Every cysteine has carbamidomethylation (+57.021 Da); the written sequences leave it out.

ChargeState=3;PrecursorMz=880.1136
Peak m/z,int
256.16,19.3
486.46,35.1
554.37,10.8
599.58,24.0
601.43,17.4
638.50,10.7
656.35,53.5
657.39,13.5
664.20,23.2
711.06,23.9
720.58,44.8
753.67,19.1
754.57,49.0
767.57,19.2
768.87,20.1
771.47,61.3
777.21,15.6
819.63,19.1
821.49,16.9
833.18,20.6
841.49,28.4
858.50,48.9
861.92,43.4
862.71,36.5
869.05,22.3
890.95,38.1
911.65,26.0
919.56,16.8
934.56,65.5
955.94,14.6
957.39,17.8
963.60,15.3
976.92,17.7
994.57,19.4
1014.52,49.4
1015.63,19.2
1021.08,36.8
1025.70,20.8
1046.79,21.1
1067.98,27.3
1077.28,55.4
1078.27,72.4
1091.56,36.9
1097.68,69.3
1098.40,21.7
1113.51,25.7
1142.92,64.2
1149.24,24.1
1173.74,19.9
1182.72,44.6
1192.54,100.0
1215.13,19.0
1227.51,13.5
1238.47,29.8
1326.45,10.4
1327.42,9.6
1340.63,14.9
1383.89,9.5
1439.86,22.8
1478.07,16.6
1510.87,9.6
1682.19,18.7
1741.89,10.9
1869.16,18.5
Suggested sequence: IENQEGIDNIAEILEVSDGLMVAR(+10)
How sure: 90%
Elemental formula: C105[13C]6H186N26[15N]4O41S; Calculated monoisotopic mass: 2637.3195 Da; Share of listed intensity explained: 44%
Fragment annotation: y_2 at 256.16; y_4 at 486.46; y_5 or b_11++ at 599.58; y_6-H2O at 638.50; y_6 at 656.35; y_6 isotope at 657.39; b_12++ at 664.20; b_13++ at 720.58; y_7 at 771.47; b_14++ at 777.21; b_15++ or y_8-NH3 at 841.49; y_8 at 858.50; b_16++ at 890.95; b_17++ at 934.56; y_9 at 957.39; b_20-H2O++ at 1067.98; b_20++ at 1077.28; b_21++ at 1142.92; b_22++ at 1192.54; b_23++ at 1227.51; b_12 at 1326.45; b_12 isotope at 1327.42; b_13 at 1439.86

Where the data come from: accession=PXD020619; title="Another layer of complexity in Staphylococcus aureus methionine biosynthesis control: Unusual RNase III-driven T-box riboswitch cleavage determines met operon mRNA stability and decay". The sample under study is from Staphylococcus aureus subsp. aureus str. Newman. Conditions of this sample: strain: Newman; material: cells; medium: chemically defined medium without methionine; treatment: methionine addition after methionine deprivation; dose: 10 mM methionine. Cleavage enzyme: trypsin. Fragment masses are of low resolution, good to about 0.5 m/z.